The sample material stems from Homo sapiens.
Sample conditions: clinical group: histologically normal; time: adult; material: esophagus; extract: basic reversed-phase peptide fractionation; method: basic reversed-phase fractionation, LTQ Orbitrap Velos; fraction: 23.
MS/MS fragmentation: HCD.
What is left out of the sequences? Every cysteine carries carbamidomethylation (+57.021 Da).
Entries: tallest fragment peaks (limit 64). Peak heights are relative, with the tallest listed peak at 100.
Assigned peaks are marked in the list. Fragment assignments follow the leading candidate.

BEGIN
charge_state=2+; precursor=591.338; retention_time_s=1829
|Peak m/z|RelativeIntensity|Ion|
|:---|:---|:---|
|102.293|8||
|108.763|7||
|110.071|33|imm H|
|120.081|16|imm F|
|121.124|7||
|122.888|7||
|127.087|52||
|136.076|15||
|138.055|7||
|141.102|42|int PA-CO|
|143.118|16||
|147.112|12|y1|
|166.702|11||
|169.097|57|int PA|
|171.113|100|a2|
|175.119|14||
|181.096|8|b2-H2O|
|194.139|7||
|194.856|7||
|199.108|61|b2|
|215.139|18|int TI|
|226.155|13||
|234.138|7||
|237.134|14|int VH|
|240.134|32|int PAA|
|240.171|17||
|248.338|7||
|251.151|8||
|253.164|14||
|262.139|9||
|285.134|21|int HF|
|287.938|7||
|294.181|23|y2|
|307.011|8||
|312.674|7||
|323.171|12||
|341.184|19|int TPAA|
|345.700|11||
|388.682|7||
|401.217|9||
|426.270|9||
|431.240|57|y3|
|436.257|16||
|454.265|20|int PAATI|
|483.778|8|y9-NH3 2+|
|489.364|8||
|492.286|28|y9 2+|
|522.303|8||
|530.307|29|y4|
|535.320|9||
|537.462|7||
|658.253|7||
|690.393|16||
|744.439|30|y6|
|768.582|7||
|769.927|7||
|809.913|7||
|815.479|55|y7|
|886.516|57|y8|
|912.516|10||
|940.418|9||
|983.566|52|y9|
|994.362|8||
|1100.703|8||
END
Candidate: PTPAATIVHFK (99%)
Chemical formula: C56H88N14O14
Explained intensity: 65%